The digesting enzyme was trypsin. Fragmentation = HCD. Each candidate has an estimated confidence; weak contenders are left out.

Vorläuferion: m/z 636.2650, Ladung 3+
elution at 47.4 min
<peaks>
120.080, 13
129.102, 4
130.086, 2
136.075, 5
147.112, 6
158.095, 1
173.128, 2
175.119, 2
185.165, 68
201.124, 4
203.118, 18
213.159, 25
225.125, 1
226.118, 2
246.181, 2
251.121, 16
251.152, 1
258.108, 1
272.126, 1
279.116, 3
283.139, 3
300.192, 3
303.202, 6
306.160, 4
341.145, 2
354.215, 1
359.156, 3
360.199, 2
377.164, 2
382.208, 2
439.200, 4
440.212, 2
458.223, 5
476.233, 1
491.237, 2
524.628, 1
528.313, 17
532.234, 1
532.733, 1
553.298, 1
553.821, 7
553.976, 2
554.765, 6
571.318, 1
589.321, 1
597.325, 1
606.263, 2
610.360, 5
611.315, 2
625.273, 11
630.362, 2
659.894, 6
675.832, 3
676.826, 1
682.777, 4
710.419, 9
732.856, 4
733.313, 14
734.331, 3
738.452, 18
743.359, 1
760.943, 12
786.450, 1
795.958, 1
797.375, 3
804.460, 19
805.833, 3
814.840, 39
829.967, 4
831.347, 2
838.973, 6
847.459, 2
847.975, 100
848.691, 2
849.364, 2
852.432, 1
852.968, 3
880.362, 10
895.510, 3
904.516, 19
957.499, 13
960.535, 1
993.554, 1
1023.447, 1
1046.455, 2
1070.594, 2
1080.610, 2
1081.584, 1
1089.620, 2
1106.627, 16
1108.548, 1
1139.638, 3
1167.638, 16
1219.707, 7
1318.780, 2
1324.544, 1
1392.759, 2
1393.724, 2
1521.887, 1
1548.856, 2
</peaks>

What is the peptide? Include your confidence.
FMYTDWADRDNGEMR (0.99)

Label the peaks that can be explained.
{"Imm-F": 120.080, "Imm-Y": 136.075, "y1-NH3": 158.095, "y1": 175.119, "a2": 251.121, "b2": 279.116, "y2": 306.160, "y7++": 439.200, "y9++": 532.234, "y9++ isotope": 532.733, "y5": 606.263, "y10++": 625.273, "y11++": 682.777, "y12++": 733.313, "y13-H2O++": 805.833, "y13++": 814.840, "y14++": 880.362}
Probably co-isolated: VLSSTTVLPRDPLPQGVK, 3+, precursor 636.37. Ions: y1 147.112, b2 213.159, y2 246.181, b3 300.192, y3 303.202, y5 528.313, b6 589.321, y7 738.452, y10 1106.627, y12 1318.780